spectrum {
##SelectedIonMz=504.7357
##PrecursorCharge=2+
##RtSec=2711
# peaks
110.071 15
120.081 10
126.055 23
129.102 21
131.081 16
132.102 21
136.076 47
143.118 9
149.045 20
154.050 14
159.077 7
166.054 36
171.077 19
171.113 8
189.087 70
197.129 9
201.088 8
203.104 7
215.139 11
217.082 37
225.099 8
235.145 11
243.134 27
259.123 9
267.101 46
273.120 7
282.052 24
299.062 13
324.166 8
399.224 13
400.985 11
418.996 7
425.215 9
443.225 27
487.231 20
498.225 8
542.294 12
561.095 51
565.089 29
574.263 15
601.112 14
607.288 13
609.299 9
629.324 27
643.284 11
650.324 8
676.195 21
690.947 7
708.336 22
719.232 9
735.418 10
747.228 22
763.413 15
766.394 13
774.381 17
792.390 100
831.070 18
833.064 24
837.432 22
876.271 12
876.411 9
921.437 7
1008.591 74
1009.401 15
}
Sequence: SEYSVHSSL
Confidence in the match: 0.99
PTMs: none | Chemical formula: C43H65N11O17 | Intensity explained: 33% | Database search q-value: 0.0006 | Taxon: Homo sapiens
Explained peaks:
- y1, 132.10
- y4, 443.23
- y5, 542.29
- y6, 629.32
- y7, 792.39
- y8, 921.44
- b2, 217.08
- y4-H2O, 425.22
- y7-H2O, 774.38
- a2, 189.09
- int SVH, 324.17
- int YSVH, 487.23
- Imm-H, 110.07
- Imm-Y, 136.08

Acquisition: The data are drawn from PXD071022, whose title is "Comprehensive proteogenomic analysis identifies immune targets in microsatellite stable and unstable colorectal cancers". The sample analysed here came from Homo sapiens. The sample: material: primary tumor tissue (large intestine); clinical group: colorectal adenocarcinoma; extract: HLA class I peptides (W6/32 immunoprecipitation). Protease treatment was omitted before the peptides were measured. Instrument | Orbitrap Ascend.